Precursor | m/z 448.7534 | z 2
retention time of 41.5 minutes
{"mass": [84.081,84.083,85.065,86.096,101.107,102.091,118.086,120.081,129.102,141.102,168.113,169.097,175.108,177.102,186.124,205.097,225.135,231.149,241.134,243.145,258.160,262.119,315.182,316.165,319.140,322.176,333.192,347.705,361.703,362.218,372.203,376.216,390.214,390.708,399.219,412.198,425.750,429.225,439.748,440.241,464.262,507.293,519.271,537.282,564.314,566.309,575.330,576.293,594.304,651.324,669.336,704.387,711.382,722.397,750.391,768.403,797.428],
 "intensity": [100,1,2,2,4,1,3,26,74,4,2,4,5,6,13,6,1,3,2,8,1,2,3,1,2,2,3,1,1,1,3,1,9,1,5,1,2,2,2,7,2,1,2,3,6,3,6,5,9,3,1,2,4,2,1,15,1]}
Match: KGFGGKFGV - 0.99
Mods: none
Formula: C43H65N11O10
Monoisotopic mass: 895.4916 Da
Precursor mass error: +0.7 ppm
Explained intensity: 63%
Cleavages seen: 7 of 8
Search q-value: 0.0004
From protein: Src substrate cortactin (CTTN, Q14247)
Position in protein: 230-238
Order not shown by the fragments: G5-K6
What each peak is:
mz,ion
84.081,immonium K-NH3
101.107,a1
118.086,y1
120.081,immonium F
168.113,b2-H2O
169.097,b2-NH3
175.108,y2
186.124,b2
243.145,int. GGK
262.119,int. GFG
315.182,b3-H2O
316.165,b3-NH3
319.140,int. GFGG
322.176,y3
333.192,b3
361.703,b7 2+
362.218,a4
372.203,b4-H2O
390.214,b4
429.225,b5-H2O
439.748,precursor-H2O 2+
440.241,precursor-NH3 2+
507.293,y5
564.314,y6
575.330,b6
704.387,b7-H2O
711.382,y7
722.397,b7
768.403,y8

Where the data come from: The origin of the sample is Homo sapiens. Recorded for this sample: run type: fraction series; strain: SK-N-MC expressing HLA-A*02:01; material: cells; health: Ewing sarcoma; treatment: interferon gamma; dose: 100 IU/mL; time: 24 h; extract: HLA class I peptides (bb7.2 immunoprecipitation); fraction: 8. Protease treatment was omitted before the peptides were measured. The measurements used Orbitrap Fusion as the mass spectrometer and HCD for fragmentation.